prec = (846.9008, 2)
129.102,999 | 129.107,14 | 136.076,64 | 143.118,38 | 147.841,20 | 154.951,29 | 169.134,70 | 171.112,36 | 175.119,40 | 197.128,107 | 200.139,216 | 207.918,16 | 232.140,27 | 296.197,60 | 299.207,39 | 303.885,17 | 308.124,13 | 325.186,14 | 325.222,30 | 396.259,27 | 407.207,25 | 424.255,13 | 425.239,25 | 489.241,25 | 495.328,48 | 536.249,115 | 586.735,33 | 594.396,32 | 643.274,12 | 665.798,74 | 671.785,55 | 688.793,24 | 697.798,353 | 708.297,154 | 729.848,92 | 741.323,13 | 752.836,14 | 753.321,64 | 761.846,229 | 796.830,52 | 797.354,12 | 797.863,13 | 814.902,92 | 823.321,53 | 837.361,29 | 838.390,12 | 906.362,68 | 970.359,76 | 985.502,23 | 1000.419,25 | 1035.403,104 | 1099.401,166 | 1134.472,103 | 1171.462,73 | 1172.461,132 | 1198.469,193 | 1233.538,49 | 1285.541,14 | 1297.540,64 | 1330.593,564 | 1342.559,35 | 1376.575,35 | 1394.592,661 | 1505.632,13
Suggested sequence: VAKPVVEM(+15.99)DGDEMTR
Reliability: 0.99
Matched intensity: 69%; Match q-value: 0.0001; Protein match: Isocitrate dehydrogenase [NADP], mitochondrial (IDH2, P48735); Residues: 46-60; Stretches of unproven order: V1-A2, G10-D11, M13-T14
Matched peaks: {"y1": 175.119, "y3": 407.207, "y4": 536.249, "y6": 708.297, "y7": 823.321, "y8": 970.359, "y9": 1099.401, "y10": 1198.469, "y11": 1297.540, "y12": 1394.592, "y12²⁺": 697.798, "y13²⁺": 761.846, "b2": 171.112, "b3": 299.207, "b4": 396.259, "b5": 495.328, "b6": 594.396, "b9": 985.502, "y8-CH4SO": 906.362, "y9-CH4SO": 1035.403, "y10-CH4SO": 1134.472, "y11-CH4SO": 1233.538, "y12-CH4SO": 1330.593, "y12-H2O": 1376.575, "y12-CH4SO²⁺": 665.798, "y12-H2O²⁺": 688.793, "y13-CH4SO²⁺": 729.848, "y13-H2O²⁺": 752.836, "a2": 143.118, "parent-CH4SO²⁺": 814.902, "parent-NH3²⁺": 838.390, "internal-PV-CO": 169.134, "internal-PV": 197.128, "internal-AK": 200.139, "internal-PVV": 296.197, "internal-KPV": 325.222, "internal-PVVE": 425.239}

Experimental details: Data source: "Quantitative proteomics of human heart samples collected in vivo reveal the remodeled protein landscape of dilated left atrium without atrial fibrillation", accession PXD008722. Source species: Homo sapiens. Experimental condition: material: right atrium biopsy; clinical group: mitral valve regurgitation; fraction: 7. Protease used: trypsin. Instrument: Q Exactive; fragmentation: HCD.